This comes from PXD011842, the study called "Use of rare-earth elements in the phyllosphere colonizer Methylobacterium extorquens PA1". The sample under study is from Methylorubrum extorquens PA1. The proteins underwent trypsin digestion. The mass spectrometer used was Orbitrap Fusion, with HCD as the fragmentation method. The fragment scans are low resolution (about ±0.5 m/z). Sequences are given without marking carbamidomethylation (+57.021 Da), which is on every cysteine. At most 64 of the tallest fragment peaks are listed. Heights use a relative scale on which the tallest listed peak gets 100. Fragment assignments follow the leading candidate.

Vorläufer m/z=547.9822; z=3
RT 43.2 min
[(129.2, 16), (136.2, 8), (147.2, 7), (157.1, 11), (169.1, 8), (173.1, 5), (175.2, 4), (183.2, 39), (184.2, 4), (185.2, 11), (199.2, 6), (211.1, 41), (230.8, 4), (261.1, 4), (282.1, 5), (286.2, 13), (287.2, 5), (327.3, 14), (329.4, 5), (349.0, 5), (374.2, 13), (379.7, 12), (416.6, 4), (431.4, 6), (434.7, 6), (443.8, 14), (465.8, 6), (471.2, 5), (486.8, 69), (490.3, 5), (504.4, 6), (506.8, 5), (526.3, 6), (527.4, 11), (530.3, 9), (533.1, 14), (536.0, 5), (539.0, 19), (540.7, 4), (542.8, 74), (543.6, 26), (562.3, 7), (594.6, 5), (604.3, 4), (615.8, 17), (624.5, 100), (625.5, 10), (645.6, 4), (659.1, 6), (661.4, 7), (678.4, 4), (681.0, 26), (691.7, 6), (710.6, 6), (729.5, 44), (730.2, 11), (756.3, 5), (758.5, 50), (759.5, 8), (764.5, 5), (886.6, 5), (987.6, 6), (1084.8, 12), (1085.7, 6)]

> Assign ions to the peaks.
175.2 [y1 +R]; 562.3 [y5]; 661.4 [y6 +V]; 758.5 [y7 +P]; 379.7 [y7++]; 886.6 [y8 +K]; 443.8 [y8++]; 987.6 [y9 +T]; 1084.8 [y10 +P]; 624.5 [y11++ +Y]; 681.0 [y12++ +L]; 729.5 [y13++ +P]; 486.8 [y13+++]; 185.2 [b2 +IA]; 431.4 [y4-NH3]; 530.3 [a5]; 157.1 [a2 or y1-H2O]; 615.8 [y11-H2O++ or y11-NH3++]; 136.2 [immonium Y]; 759.5 [y7 isotope]; 1085.7 [y10 isotope]

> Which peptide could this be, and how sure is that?
1. IAPLYPTKPVNVSSR, secure

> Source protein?
MBL fold metallo-hydrolase (KEC54_23290, A0AAX3WEY5), residues 142 to 156; number of other genes with the same peptide: 3.

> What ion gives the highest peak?
The ion y11++ gives the peak at m/z 624.5; it corresponds to the last 11 residues (YPTKPVNVSSR), charge 2+.

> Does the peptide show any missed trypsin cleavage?
None present.

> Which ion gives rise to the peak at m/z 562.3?
The m/z 562.3 peak is y5, meaning the last 5 residues (NVSSR), charge 1+.